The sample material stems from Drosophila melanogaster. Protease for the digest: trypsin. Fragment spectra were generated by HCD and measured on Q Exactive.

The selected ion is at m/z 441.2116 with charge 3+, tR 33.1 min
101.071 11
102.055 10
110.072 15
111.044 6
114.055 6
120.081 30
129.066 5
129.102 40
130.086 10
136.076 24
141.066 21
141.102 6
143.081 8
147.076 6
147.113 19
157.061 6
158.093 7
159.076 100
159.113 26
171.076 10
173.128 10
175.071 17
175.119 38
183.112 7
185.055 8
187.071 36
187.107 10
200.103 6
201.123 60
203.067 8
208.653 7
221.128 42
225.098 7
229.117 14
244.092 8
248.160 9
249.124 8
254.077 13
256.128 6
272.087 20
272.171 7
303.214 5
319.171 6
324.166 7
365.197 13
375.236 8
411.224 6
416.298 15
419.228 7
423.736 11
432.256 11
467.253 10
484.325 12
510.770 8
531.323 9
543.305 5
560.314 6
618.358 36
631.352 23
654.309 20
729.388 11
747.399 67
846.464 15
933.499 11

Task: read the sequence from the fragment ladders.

The precursor has m/z 441.2116 and charge 3+, which gives a neutral mass of 1320.613 Da.

In the y series, reading runs from the C-terminus and begins at water plus a proton (19.018):
y1 175.119: +156.101 = R
y2 303.214: +128.095 = K
y3 416.298: +113.084 = L/I
y4 531.323: +115.025 = D
y5 618.358: +87.035 = S
y6 747.399: +129.041 = E
y7 846.464: +99.065 = V
y8 933.499: +87.035 = S
Intact peptide (MH+) less the final y ion: 388.12 = unidentified residues

Together the steps give {388.12}SVESDLKR, with each open stretch written as its mass. L stands for leucine or isoleucine, which have the same mass.

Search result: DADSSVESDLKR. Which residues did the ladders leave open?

DADS weighs 388.123, for the gap of 388.12.
Calculated mass 1320.616 Da; observed 1320.613 Da.

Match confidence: 99%
Fragment annotation:
175.119 → y1+
303.214 → y2+
416.298 → y3+
208.653 → y3++
531.323 → y4+
618.358 → y5+
747.399 → y6+
846.464 → y7+
423.736 → y7++
933.499 → y8+
467.253 → y8++
510.770 → y9++
187.071 → b2+
158.093 → y1-NH3+
729.388 → y6-H2O+
365.197 → y6-H2O++
159.076 → a2+
102.055 → E immonium